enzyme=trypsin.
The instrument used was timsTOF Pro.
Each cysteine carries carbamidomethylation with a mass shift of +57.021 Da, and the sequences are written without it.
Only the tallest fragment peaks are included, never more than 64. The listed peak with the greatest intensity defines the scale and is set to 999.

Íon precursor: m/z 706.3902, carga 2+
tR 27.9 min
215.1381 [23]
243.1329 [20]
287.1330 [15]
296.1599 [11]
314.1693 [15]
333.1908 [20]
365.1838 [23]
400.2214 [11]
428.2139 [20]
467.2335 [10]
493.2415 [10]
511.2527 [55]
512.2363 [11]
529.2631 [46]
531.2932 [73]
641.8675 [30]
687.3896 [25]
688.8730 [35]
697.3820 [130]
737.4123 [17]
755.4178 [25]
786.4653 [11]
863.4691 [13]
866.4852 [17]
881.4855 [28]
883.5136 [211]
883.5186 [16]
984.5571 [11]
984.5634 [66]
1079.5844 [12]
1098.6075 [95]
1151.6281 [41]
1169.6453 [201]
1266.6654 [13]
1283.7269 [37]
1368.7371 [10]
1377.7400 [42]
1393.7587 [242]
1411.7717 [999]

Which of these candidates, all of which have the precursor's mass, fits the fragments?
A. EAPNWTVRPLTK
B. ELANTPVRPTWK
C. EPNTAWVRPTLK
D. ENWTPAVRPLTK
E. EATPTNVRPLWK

Candidate B. Ion matches (b and y): 1 for A, 15 for B, 1 for C, 1 for D and 3 for E.

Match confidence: 99%
Fragment assignments: 333.1908 (y2); 531.2932 (y4); 687.3896 (y5); 786.4653 (y6); 883.5136 (y7); 984.5634 (y8); 1098.6075 (y9); 1169.6453 (y10); 641.8675 (y11++); 243.1329 (b2); 314.1693 (b3); 428.2139 (b4); 529.2631 (b5); 881.4855 (b8); 1079.5844 (b10); 866.4852 (y7-NH3); 1151.6281 (y10-H2O); 296.1599 (b3-H2O); 511.2527 (b5-H2O); 512.2363 (b5-NH3); 863.4691 (b8-H2O); 215.1381 (a2); 400.2214 (a4); 697.3820 (parent-H2O++); 1411.7717 (parent); 287.1330 (int. ANT); 737.4123 (int. PVRPTW)